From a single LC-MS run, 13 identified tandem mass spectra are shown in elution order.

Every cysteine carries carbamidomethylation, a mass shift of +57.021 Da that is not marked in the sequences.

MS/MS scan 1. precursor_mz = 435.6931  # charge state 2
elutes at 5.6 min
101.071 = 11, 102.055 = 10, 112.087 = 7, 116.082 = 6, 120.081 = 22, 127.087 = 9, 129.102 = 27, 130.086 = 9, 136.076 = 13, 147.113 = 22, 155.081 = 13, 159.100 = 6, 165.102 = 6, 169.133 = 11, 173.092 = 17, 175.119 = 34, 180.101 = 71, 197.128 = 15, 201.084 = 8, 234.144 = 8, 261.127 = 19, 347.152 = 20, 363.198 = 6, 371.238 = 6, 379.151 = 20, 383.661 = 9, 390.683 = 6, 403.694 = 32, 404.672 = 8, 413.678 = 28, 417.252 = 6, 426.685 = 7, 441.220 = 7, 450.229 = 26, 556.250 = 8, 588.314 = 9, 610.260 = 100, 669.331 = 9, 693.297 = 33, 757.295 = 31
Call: IM[Oxidation]CSTSR
Estimated confidence: 0.99
Competing matches: none
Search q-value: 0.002
Fragment assignments:
112.087  imm. R-NH3
175.119  y1
197.128  b2-CH4SO
261.127  b2
347.152  y6-CH4SO^2
363.198  y3
379.151  y6^2
403.694  prec-CH4SO^2
426.685  prec-H2O^2
450.229  y4
610.260  y5
693.297  y6-CH4SO
757.295  y6

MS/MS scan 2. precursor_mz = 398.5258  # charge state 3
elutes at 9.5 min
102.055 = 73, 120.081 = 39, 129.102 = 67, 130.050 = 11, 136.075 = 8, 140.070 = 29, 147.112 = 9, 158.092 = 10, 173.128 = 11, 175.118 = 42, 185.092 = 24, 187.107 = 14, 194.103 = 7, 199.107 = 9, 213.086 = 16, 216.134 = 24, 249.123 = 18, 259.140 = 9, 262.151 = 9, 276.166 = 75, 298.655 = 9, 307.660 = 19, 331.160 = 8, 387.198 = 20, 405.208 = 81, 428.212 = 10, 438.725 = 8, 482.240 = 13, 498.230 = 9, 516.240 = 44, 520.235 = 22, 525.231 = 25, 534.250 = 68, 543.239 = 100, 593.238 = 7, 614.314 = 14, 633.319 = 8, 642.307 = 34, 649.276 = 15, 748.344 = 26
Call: ETSKDVEETR
Estimated confidence: 0.99
Competing matches: none
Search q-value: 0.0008
Fragment assignments:
102.055  a1
158.092  y1-NH3
175.118  y1
194.103  y3-H2O^2
213.086  b2-H2O
216.134  int. SK
259.140  y2-NH3
276.166  y2
331.160  int. SKD
387.198  y3-H2O
405.208  y3
428.212  b4-H2O
438.725  y7^2
482.240  y8^2
516.240  y4-H2O
534.250  y4
543.239  b5-H2O
633.319  y5
642.307  b6-H2O
748.344  y6

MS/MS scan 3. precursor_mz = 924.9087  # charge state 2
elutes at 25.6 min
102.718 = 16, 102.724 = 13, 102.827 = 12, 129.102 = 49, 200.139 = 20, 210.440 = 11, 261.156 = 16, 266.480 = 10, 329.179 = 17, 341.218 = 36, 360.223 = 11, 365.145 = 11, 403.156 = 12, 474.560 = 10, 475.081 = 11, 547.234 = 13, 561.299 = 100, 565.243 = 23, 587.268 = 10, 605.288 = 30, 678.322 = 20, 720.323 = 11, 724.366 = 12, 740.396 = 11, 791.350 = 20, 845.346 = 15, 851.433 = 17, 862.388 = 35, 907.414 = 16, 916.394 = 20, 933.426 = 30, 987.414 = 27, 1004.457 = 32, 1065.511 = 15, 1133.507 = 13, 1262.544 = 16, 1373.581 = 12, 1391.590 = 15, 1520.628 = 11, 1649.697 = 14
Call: AKEEEEEAAAADAGNESK
Estimated confidence: 0.99
Competing matches: none
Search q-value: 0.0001
Fragment assignments:
129.102  y1-H2O
200.139  b2
329.179  b3
587.268  b5
605.288  y6
720.323  y7
791.350  y8
845.346  b7
862.388  y9
916.394  b8
933.426  y10
987.414  b9
1004.457  y11
1133.507  y12
1262.544  y13
1373.581  y14-H2O
1391.590  y14
1520.628  y15
1649.697  y16

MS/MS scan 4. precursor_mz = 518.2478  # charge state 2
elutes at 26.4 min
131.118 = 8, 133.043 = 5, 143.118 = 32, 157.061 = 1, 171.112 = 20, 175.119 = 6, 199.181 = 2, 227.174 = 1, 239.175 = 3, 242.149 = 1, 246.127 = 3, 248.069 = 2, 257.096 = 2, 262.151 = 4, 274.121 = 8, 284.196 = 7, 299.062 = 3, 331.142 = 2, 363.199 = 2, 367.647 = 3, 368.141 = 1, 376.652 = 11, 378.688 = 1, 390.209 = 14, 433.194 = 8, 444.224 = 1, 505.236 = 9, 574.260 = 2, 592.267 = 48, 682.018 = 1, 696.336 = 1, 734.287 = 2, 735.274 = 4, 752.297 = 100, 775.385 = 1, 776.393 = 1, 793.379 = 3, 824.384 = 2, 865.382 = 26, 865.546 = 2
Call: GLICSDQSR
Estimated confidence: 0.99
Competing matches: none
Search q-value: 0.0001
Fragment assignments:
133.043  imm. C(cam)
143.118  a2
171.112  b2
175.119  y1
199.181  int. LI-CO
227.174  int. LI
246.127  int. IC-CO
248.069  int. CS
262.151  y2
274.121  int. IC
284.196  b3
367.647  y6-H2O^2
368.141  y6-NH3^2
376.652  y6^2
390.209  y3
433.194  y7^2
444.224  b4
505.236  y4
574.260  y5-H2O
592.267  y5
734.287  y6-H2O
735.274  y6-NH3
752.297  y6
865.382  y7

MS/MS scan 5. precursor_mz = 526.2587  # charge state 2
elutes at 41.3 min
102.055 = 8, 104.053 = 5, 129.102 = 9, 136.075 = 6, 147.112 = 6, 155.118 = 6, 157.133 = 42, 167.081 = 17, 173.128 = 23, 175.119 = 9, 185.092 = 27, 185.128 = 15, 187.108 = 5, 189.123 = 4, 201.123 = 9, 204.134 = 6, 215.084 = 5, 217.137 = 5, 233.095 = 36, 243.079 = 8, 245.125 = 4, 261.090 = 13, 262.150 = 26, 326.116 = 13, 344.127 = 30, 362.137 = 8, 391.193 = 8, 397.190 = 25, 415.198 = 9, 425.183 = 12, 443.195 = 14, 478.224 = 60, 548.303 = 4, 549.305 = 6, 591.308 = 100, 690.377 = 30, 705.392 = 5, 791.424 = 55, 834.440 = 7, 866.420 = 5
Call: EMTVLSESR
Estimated confidence: 0.99
Competing matches: none
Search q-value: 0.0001
Fragment assignments:
102.055  a1
104.053  imm. M
173.128  int. TV-CO
175.119  y1
201.123  int. TV
233.095  a2
243.079  b2-H2O
245.125  y2-NH3
261.090  b2
262.150  y2
344.127  b3-H2O
362.137  b3
391.193  y3
443.195  b4-H2O
478.224  y4
591.308  y5
690.377  y6
791.424  y7

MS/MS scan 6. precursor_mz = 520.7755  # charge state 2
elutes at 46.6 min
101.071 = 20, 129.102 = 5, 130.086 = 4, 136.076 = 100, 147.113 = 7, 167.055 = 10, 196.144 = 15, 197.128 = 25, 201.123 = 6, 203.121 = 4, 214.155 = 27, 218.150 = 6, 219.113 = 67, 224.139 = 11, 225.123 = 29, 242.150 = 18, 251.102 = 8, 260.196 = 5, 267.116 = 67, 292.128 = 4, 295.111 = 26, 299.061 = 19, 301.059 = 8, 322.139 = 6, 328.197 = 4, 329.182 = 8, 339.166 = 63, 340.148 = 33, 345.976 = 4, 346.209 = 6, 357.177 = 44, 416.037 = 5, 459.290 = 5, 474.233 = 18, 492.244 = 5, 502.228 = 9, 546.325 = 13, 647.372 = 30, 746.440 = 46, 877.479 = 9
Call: YMVTSLQAK
Estimated confidence: 0.99
Competing matches: none
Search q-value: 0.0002
Fragment assignments:
101.071  imm. Q
129.102  y1-H2O
130.086  y1-NH3
136.076  imm. Y
147.113  y1
201.123  y2-NH3
214.155  int. LQ-CO
218.150  y2
242.150  int. LQ
267.116  a2
295.111  b2
328.197  y3-H2O
329.182  y3-NH3
346.209  y3
459.290  y4
546.325  y5
647.372  y6
746.440  y7
877.479  y8

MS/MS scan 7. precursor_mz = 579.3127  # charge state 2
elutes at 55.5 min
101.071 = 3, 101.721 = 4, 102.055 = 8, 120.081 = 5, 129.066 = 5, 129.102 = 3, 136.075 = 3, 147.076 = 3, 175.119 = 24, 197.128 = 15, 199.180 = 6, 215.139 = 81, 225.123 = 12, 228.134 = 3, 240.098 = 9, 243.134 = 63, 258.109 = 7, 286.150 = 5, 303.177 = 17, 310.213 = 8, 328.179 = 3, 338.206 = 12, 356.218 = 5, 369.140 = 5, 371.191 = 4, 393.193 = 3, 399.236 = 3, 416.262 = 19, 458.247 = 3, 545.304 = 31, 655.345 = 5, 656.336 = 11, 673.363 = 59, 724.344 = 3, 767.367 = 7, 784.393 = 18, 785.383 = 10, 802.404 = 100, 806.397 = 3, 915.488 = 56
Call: ELIEQELQR
Estimated confidence: 0.99
Competing matches: none
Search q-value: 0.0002
Fragment assignments:
101.071  imm. Q
102.055  a1
175.119  y1
215.139  a2
225.123  b2-H2O
240.098  int. EQ-H2O
243.134  b2
258.109  int. EQ
286.150  y2-NH3
303.177  y2
328.179  y5-H2O^2
338.206  b3-H2O
356.218  b3
371.191  int. IEQ
393.193  y6-NH3^2
399.236  y3-NH3
416.262  y3
458.247  y7^2
545.304  y4
655.345  y5-H2O
656.336  y5-NH3
673.363  y5
724.344  b6-H2O
784.393  y6-H2O
785.383  y6-NH3
802.404  y6
915.488  y7

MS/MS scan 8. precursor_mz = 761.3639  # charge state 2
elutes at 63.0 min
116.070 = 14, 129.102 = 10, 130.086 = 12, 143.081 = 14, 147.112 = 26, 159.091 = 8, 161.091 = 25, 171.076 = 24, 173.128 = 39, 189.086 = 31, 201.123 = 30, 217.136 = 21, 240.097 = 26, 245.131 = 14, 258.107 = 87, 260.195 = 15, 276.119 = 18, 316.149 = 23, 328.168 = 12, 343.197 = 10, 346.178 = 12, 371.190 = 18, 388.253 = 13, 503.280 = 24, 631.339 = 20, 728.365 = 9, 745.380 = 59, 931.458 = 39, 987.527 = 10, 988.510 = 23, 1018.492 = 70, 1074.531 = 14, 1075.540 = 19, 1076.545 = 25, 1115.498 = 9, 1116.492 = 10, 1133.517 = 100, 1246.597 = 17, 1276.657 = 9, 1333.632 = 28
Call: STSLDSWNQDQLK
Estimated confidence: 0.99
Competing matches: none
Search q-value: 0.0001
Fragment assignments:
129.102  y1-H2O
130.086  y1-NH3
147.112  y1
159.091  imm. W
161.091  a2
171.076  b2-H2O
173.128  int. SL-CO
189.086  b2
201.123  int. SL
258.107  b3-H2O
260.195  y2
276.119  b3
316.149  int. SLD
371.190  b4-H2O
388.253  y3
503.280  y4
631.339  y5
745.380  y6
931.458  y7
1018.492  y8
1115.498  y9-H2O
1116.492  y9-NH3
1133.517  y9
1246.597  y10
1333.632  y11

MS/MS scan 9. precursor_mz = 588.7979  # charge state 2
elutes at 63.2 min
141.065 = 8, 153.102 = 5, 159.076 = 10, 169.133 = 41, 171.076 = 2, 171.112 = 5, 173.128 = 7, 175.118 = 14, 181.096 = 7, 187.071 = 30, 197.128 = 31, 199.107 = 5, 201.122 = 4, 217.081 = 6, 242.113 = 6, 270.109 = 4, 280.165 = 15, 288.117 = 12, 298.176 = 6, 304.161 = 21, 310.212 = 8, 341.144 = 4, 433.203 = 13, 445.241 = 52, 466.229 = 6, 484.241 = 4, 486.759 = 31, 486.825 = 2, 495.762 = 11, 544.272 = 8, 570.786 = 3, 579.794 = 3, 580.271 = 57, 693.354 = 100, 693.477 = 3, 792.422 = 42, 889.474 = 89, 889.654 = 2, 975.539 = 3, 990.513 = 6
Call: ADTPVIFEER
Estimated confidence: 0.99
Competing matches: none
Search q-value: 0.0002
Fragment assignments:
159.076  a2
169.133  int. PV-CO
171.112  int. TP-CO
175.118  y1
181.096  int. TP-H2O
187.071  b2
197.128  int. PV
199.107  int. TP
217.081  int. DT
270.109  b3-H2O
280.165  int. TPV-H2O
288.117  b3
298.176  int. TPV
304.161  y2
310.212  int. PVI
433.203  y3
445.241  y7^2
466.229  b5-H2O
484.241  b5
486.759  y8-H2O^2
495.762  y8^2
544.272  y9-H2O^2
579.794  prec-H2O^2
580.271  y4
693.354  y5
792.422  y6
889.474  y7
990.513  y8

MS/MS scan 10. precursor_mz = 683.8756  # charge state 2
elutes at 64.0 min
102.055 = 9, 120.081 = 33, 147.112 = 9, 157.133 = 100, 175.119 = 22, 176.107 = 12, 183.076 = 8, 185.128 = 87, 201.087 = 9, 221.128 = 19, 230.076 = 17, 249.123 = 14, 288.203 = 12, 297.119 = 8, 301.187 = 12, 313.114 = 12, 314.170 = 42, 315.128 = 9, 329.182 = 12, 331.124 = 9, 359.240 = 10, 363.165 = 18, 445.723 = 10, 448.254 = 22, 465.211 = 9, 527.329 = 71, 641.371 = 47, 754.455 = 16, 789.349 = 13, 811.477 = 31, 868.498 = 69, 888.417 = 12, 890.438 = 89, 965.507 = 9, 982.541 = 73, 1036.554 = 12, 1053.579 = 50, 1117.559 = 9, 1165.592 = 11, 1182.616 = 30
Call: AIEANGGLNPAALR
Estimated confidence: 0.99
Competing matches: none
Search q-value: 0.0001
Fragment assignments:
102.055  imm. E
157.133  a2
175.119  y1
183.076  int. EA-H2O
185.128  b2
201.087  int. EA
288.203  y2
297.119  int. EAN-H2O
314.170  b3
315.128  int. EAN
359.240  y3
527.329  y5
641.371  y6
754.455  y7
811.477  y8
868.498  y9
965.507  y10-NH3
982.541  y10
1036.554  y11-NH3
1053.579  y11
1165.592  y12-NH3
1182.616  y12

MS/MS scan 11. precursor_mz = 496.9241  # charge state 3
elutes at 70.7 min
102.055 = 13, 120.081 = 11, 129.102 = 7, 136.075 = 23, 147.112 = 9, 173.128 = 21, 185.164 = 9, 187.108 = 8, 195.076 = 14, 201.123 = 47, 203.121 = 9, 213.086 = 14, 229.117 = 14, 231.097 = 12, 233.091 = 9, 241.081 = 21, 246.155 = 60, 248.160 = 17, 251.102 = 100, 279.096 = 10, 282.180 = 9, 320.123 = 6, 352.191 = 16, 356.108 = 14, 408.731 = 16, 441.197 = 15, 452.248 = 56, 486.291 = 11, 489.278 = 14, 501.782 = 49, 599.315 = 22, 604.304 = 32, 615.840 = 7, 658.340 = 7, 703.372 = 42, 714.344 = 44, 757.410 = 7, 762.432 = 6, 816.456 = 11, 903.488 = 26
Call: EEDIVSIVDKDAR
Estimated confidence: 0.99
Competing matches: none
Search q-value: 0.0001
Fragment assignments:
102.055  a1
173.128  int. SI-CO
187.108  int. VS
201.123  int. SI
229.117  int. DI
231.097  a2
241.081  b2-H2O
246.155  y2
352.191  y6^2
356.108  b3-H2O
408.731  y7^2
452.248  y8^2
489.278  y4
501.782  y9^2
604.304  y5
615.840  y11^2
703.372  y6
816.456  y7
903.488  y8

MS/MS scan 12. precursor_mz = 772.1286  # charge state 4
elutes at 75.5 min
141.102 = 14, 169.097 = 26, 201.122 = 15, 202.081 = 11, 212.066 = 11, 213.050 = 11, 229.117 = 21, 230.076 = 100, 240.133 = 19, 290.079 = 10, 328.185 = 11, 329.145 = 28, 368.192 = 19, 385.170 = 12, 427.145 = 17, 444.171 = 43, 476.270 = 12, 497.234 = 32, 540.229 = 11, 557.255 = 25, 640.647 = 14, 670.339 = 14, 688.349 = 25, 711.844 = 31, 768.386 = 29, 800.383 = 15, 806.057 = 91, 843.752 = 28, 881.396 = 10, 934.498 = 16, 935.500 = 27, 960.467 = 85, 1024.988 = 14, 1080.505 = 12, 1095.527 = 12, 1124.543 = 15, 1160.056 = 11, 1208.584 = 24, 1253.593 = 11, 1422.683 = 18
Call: DNVDILPAAQEPTADLPQDKEHPDTLDK
Estimated confidence: 0.90
Competing matches: none
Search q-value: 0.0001
Fragment assignments:
141.102  int. PA-CO
169.097  int. PA
201.122  int. DI-CO
202.081  a2
212.066  b2-H2O
213.050  b2-NH3
229.117  int. DI
230.076  b2
240.133  int. PAA
328.185  int. VDI
329.145  b3
368.192  int. PAAQ
385.170  int. PTAD
427.145  b4-NH3
444.171  b4
476.270  y4
497.234  int. PAAQE
540.229  b5-NH3
557.255  b5
640.647  y17^3
670.339  b6
688.349  y6
711.844  y12^2
768.386  y13^2
806.057  y22^3
843.752  y23^3
960.467  y17^2
1024.988  y18^2
1080.505  y19-NH3^2
1124.543  y20^2
1160.056  y21^2
1208.584  y22^2
1422.683  y12

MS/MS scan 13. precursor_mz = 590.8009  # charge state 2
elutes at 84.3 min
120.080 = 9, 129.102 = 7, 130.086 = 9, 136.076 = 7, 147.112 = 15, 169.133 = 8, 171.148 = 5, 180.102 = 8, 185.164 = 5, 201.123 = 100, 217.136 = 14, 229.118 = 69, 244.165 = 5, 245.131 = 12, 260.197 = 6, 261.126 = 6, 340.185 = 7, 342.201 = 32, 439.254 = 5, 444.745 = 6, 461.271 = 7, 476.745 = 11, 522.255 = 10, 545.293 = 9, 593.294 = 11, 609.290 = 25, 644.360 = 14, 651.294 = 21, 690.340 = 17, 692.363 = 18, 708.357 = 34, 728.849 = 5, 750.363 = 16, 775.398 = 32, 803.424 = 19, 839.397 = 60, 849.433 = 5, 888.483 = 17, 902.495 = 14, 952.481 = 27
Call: DIIMVSDM[Oxidation]IK
Estimated confidence: 0.95
Competing matches: none
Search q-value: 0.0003
Fragment assignments:
129.102  y1-H2O
130.086  y1-NH3
147.112  y1
201.123  a2
217.136  int. IM-CO
229.118  b2
245.131  int. IM
260.197  y2
261.126  int. M[Oxidation]I
342.201  b3
444.745  y8-CH4SO^2
476.745  y8^2
522.255  y4
545.293  y5-CH4SO
609.290  y5
644.360  y6-CH4SO
708.357  y6
775.398  y7-CH4SO
839.397  y7
888.483  y8-CH4SO
952.481  y8

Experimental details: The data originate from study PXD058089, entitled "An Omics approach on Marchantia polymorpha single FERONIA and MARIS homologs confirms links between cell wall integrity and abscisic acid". Source organism: Marchantia polymorpha. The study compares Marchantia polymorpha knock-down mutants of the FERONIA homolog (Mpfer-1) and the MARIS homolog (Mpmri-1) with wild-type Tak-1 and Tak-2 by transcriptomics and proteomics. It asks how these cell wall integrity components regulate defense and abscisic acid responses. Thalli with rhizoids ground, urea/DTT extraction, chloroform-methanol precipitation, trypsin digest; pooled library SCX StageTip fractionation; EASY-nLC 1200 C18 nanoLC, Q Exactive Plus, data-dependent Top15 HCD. Sample details: run type: fraction series; material: thallus with rhizoids; pooled conditions: Tak-1, Tak-2, Mpfer-1, Mpmri-1; extract: strong cation exchange fractionation; fraction: SCX fraction 5. Cleaved with trypsin. The mass spectrometer used was Q Exactive Plus, with HCD as the fragmentation method.